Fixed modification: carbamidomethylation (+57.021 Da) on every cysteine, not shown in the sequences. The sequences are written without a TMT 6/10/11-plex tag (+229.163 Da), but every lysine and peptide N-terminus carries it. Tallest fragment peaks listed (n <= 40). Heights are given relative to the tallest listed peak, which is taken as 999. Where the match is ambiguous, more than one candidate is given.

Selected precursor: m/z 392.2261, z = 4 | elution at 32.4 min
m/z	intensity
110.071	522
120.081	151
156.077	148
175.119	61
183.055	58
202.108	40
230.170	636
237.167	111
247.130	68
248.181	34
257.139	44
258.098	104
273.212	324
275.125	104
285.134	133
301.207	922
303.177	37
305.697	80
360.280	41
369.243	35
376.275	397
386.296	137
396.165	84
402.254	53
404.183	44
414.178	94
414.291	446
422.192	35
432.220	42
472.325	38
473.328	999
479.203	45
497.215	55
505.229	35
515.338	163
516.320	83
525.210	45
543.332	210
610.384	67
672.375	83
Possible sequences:
- ALEEFHHPK, 99%
Calculated monoisotopic mass: 1564.8768 Da; Matched intensity: 85%; Cleavages seen: 7 of 8; Protein: Hydroxylysine kinase (Hykk, Q5U5V2); Position in protein: 160-168
Fragment assignments: imm H 110.071 | imm F 120.081 | whole tag 230.170 | y2^2+ 237.167 | int. HH-CO 247.130 | int. FH-CO 257.139 | a1 273.212 | int. HH 275.125 | int. FH 285.134 | b1 301.207 | y3^2+ 305.697 | y1 376.275 | a2 386.296 | int. EFH-H2O 396.165 | int. EFH 414.178 | b2 414.291 | int. FHH 422.192 | y2 473.328 | a3 515.338 | b3 543.332 | y3 610.384 | b4 672.375

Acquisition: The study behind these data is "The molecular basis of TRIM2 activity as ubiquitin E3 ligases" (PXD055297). Species listed for the study: Homo sapiens and Mus musculus. Experimental condition: method: TMT isobaric labelling, high pH reversed-phase fractionation, nanoLC-MS/MS DDA; fraction: fraction 11. Protease for the digest: trypsin. The experiment used HCD for fragmentation.